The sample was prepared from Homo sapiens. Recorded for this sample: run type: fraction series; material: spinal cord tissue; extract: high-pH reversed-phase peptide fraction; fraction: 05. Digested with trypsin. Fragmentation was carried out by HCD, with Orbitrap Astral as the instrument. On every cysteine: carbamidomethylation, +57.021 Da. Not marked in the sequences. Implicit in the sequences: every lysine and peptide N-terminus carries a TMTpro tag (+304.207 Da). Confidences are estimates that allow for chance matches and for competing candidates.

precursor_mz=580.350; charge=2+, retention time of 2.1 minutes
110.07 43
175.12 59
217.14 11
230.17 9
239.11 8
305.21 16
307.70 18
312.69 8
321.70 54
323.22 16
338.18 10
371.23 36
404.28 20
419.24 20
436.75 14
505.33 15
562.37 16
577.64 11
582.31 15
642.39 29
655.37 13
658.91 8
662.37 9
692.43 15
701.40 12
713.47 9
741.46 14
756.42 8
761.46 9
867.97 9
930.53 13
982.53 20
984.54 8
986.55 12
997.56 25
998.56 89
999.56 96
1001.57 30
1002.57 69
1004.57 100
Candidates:
1. VTHVMIR [0.99]
Intensity explained: 30%
Backbone bonds with an ion: 6 of 6
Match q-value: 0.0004
Organism: Homo sapiens
Observed mass: 1158.685 Da
Fragment annotation:
175.12  y1
110.07  immonium H
371.23  b4(2+)
642.39  b3
419.24  y3
404.28  b1
305.21  tag ion
505.33  b2
436.75  b5(2+)
741.46  b4
655.37  y5
338.18  int THV
756.42  y6